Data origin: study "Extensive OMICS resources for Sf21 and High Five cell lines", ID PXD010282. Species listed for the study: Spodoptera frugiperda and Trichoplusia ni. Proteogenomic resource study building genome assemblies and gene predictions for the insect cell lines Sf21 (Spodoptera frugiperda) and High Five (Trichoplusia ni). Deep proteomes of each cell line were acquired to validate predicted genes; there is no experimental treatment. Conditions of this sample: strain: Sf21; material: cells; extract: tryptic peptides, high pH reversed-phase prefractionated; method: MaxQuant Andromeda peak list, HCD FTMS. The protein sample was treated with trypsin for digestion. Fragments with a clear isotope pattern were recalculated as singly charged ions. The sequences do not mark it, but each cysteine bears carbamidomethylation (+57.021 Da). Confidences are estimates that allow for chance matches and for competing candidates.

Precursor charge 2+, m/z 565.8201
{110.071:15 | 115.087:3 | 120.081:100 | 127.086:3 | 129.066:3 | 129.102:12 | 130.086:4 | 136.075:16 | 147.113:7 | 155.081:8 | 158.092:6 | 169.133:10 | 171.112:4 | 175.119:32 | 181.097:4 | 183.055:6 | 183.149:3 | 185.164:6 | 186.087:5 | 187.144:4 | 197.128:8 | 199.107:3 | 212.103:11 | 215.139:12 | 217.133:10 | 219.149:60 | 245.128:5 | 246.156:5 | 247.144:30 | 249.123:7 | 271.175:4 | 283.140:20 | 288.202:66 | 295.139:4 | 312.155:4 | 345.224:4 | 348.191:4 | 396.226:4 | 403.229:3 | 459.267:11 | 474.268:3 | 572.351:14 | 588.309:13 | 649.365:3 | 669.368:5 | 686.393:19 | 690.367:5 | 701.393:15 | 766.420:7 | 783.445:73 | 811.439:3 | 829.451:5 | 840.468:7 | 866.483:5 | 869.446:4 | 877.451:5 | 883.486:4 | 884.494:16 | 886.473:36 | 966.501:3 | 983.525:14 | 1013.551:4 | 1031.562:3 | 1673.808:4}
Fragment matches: 175.119: y1, 246.156: y2, 345.224: y3, 459.267: y4, 572.351: y5, 686.393: y6, 783.445: y7, 884.494: y8, 1031.562: y9, 247.144: b2, 348.191: b3, 158.092: y1-17, 669.368: y6-17, 766.420: y7-17, 866.483: y8-18, 1013.551: y9-18, 219.149: a2, 171.112: internal VA, 181.097: internal TP-18, 199.107: internal TP, 212.103: internal PN, 249.123: internal FT, 120.081: imm F
Best hit: VFTPNLNVAR, probability 99%
Calculated monoisotopic mass: 1129.6244 Da | Precursor mass error: +1.1 ppm | Intensity explained: 54% | Bonds covered: 9 of 9 | Order taken from the database: none